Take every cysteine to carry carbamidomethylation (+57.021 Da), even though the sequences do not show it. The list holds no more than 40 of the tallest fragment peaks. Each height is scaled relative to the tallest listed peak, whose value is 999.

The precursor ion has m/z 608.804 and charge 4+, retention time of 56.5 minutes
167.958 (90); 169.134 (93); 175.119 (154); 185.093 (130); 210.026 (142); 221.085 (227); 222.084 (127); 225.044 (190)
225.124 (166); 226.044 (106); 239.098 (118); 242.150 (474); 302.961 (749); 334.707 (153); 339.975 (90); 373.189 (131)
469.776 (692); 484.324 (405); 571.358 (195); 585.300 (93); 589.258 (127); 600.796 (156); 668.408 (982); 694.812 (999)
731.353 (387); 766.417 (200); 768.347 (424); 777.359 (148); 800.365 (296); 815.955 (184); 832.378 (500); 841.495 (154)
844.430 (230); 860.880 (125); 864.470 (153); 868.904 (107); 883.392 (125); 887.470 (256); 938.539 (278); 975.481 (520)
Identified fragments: 175.119 is y1 +R, 484.324 is y4 +PVL, 571.358 is y5 +S, 668.408 is y6 +P, 334.707 is y6^2, 800.365 is b6, 694.812 is b11^2, 768.347 is b12^2 +F, 832.378 is b13^2 +Q
First choice: RVNEWDSRTEDFQTPSPVLR, strong
PTMs: none
Elemental formula: C105H162N32O35
Share of listed intensity explained: 38%
Backbone bonds with an ion: 8 of 19
Protein: Centrosome-associated protein 350 (CEP350, Q5VT06)
Protein positions: 2191-2210
Species: Homo sapiens
Order not fixed by the main ion series: R1-D6, S7-D11, P17-L19

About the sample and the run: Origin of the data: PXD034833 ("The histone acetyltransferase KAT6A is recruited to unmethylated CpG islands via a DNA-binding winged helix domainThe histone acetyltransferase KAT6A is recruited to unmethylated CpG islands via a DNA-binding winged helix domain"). Species of origin: Homo sapiens. The sample: strain: HEK293; material: cells; extract: FLAG immunoprecipitation. Protease for the digest: trypsin. Measured on Q Exactive HF (HCD).